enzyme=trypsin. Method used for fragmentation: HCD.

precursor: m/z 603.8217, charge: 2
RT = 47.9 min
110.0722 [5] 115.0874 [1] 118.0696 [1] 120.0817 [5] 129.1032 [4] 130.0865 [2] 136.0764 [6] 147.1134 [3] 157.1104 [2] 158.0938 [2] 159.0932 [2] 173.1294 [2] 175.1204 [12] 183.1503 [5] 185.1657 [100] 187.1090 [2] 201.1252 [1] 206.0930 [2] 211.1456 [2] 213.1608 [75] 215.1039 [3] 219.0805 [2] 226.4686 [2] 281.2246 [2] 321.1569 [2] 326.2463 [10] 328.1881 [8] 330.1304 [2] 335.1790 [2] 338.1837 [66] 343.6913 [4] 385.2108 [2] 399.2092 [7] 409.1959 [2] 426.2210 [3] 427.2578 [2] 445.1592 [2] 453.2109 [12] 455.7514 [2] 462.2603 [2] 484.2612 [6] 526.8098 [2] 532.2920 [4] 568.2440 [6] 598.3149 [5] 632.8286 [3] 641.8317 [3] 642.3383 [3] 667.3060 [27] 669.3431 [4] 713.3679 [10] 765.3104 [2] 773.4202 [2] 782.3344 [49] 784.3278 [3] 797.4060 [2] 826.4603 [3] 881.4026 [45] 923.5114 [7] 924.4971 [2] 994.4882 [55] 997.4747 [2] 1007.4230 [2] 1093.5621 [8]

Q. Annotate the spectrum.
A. 136.0764 -> imm(Y) | 157.1104 -> y1-H2O | 158.0938 -> y1-NH3 | 175.1204 -> y1 | 185.1657 -> a2 | 187.1090 -> internal VD-CO | 213.1608 -> b2 | 215.1039 -> internal VD | 321.1569 -> y2-NH3 | 326.2463 -> b3 | 328.1881 -> internal IVD | 330.1304 -> internal DVD | 338.1837 -> y2 | 427.2578 -> internal VIVD | 445.1592 -> internal DVDD | 453.2109 -> y3 | 568.2440 -> y4 | 667.3060 -> y5 | 765.3104 -> y6-NH3 | 782.3344 -> y6 | 881.4026 -> y7 | 994.4882 -> y8 | 1093.5621 -> y9

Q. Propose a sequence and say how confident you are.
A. IVIVDVDDYR, confident, 99%